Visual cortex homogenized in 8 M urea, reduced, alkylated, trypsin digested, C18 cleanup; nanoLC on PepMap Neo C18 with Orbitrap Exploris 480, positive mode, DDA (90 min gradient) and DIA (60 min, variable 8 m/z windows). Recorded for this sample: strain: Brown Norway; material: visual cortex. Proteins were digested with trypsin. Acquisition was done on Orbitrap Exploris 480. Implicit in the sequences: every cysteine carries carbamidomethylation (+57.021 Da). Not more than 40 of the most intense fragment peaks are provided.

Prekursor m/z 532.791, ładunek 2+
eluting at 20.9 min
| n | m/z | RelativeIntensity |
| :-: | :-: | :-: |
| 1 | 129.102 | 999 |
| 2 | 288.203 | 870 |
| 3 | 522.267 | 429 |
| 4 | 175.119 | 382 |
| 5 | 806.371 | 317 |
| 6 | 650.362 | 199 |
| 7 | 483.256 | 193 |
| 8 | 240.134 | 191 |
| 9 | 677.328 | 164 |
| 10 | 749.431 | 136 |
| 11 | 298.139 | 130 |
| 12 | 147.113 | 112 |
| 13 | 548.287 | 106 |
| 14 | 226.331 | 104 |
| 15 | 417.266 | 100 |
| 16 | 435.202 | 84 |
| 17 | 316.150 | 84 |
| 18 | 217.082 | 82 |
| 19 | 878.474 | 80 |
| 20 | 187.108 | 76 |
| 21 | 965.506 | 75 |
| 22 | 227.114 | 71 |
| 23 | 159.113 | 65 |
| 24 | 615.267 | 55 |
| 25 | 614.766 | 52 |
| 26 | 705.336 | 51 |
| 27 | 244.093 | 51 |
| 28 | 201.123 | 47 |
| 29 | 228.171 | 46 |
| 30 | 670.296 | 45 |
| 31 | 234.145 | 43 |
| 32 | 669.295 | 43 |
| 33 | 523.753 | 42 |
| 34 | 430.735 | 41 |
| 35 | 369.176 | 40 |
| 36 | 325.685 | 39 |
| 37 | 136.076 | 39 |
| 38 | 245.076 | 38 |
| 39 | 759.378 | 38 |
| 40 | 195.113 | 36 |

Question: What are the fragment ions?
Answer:
175.119  y1+
522.267  y4+
650.362  y5+
325.685  y5++
749.431  y6+
878.474  y7+
965.506  y8+
483.256  y8++
187.108  b2+
316.150  b3+
430.735  y7-H2O++
298.139  b3-H2O+
159.113  a2+
136.076  Y immonium

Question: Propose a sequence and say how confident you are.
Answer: {"VSEVKPSYR": "99%"}

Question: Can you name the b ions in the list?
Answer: b2 and b3.

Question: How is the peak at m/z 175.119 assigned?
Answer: Ion y1+ is the peak at m/z 175.119: the last residue (R), charge 1+.